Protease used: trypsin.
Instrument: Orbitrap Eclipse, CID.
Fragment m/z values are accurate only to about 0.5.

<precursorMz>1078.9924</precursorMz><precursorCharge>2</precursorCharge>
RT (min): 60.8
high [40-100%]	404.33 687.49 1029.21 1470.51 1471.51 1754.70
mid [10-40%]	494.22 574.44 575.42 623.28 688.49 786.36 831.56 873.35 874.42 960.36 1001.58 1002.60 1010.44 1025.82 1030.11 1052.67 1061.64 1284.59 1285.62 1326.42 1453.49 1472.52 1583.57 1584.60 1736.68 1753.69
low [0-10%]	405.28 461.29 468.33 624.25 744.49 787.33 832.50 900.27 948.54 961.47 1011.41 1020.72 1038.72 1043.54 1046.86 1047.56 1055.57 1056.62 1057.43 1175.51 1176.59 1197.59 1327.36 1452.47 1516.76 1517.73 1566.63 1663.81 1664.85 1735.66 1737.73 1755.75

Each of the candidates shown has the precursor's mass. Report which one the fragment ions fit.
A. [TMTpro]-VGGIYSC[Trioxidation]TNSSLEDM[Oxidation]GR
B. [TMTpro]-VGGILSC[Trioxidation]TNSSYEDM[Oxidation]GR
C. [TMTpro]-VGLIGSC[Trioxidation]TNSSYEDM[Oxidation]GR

[TMTpro]-VGLIGSC[Trioxidation]TNSSYEDM[Oxidation]GR (C). The counts of b and y ions that match are 6 for A, 15 for B and 19 for C.

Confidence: probable, 90%
Ions assigned: 404.33 b1; 405.28 b1 M+1; 461.29 b2; 494.22 y4; 574.44 b3; 575.42 b3 M+1; 623.28 y5; 624.25 y5 M+1; 687.49 b4; 688.49 b4 M+1; 744.49 b5; 786.36 y6; 787.33 y6 M+1; 831.56 b6; 832.50 b6 M+1; 873.35 y7; 874.42 y7 M+1; 960.36 y8; 961.47 y8 M+1; 1055.57 a8; 1057.43 y9-NH3; 1175.51 y10; 1197.59 b9; 1284.59 b10; 1285.62 b10 M+1; 1326.42 y11; 1327.36 y11 M+1; 1452.47 y13-H2O; 1453.49 y13-NH3; 1470.51 y13; 1471.51 y13 M+1; 1516.76 b12-H2O; 1566.63 y14-NH3; 1583.57 y14; 1584.60 y14 M+1; 1663.81 b13; 1664.85 b13 M+1; 1735.66 y16-H2O; 1736.68 y16-NH3; 1737.73 y16-NH3 M+1; 1753.69 y16; 1754.70 y16 M+1